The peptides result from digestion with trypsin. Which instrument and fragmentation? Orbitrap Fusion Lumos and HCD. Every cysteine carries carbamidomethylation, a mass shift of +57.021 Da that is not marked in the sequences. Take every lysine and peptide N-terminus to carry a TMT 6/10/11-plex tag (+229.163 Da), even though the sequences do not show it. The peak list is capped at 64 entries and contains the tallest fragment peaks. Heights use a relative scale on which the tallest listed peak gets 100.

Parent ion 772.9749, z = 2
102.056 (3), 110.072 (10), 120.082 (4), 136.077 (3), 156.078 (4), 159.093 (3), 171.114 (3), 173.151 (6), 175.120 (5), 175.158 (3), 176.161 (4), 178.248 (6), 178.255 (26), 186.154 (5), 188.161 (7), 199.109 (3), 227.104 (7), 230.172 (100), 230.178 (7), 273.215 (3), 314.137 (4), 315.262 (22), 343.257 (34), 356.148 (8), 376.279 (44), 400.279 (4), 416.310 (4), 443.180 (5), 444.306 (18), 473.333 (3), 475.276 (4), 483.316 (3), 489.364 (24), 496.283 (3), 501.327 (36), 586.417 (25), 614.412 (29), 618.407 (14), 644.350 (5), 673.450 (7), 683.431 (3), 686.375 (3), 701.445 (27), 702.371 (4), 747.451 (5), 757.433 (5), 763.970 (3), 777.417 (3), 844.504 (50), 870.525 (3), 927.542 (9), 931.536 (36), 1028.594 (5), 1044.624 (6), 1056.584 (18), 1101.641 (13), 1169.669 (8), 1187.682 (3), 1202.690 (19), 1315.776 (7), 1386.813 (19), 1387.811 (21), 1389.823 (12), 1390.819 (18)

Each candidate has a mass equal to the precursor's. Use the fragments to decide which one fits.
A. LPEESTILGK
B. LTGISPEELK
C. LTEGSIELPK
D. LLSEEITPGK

B = LTGISPEELK. Matching b and y ions: 4 for A, 17 for B, 8 for C and 4 for D.

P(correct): 99%
Matched peaks: 376.28 y1; 489.36 y2; 618.41 y3; 747.45 y4; 844.50 y5; 931.54 y6; 1044.62 y7; 1101.64 y8; 1202.69 y9; 343.26 b1; 444.31 b2; 501.33 b3; 614.41 b4; 701.45 b5; 927.54 b7; 1056.58 b8; 1169.67 b9; 483.32 b3-H2O; 683.43 b5-H2O; 315.26 a1; 416.31 a2; 473.33 a3; 586.42 a4; 673.45 a5; 1028.59 a8; 763.97 p-H2O++; 171.11 internal GI; 199.11 internal PE-CO; 227.10 internal PE; 314.14 internal SPE; 356.15 internal PEE; 443.18 internal SPEE; 102.06 imm(E); 230.17 whole tag